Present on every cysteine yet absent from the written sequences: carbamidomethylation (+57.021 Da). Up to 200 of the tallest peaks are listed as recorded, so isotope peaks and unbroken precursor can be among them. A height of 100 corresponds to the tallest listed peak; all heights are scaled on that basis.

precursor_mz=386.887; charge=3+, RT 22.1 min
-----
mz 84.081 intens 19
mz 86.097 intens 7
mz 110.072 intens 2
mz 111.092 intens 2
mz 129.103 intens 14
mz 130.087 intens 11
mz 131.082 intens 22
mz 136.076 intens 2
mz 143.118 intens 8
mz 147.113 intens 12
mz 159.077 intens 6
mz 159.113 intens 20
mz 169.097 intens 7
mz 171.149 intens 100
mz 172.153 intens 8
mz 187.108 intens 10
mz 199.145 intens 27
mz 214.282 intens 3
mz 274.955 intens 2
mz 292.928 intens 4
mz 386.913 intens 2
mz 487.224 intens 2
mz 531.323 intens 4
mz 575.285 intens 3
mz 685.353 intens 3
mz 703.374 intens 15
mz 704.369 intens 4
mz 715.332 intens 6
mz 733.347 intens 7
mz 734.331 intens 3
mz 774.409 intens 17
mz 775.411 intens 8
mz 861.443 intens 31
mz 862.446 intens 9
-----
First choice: VVVSAGDRVEK
Conf.: confident, 99%
Intensity explained: 85%
Neutral mass: 1157.639 Da
Residues the ladder does not order: G6-D7, R8-E10
Labelled peaks:
84.081 → immonium K-NH3
129.103 → y1-H2O
130.087 → y1-NH3
131.082 → SA-CO internal
147.113 → y1
159.077 → SA internal
159.113 → VS-CO internal
169.097 → VS-H2O internal
171.149 → a2
172.153 → a2 iso1
187.108 → VS internal
199.145 → b2
531.323 → y4
703.374 → y6
774.409 → y7
775.411 → y7 iso1
861.443 → y8
862.446 → y8 iso1

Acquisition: Derived from Microbacterium sp. LEw-1055. Proteins were digested with trypsin. The instrument used was Q Exactive HF.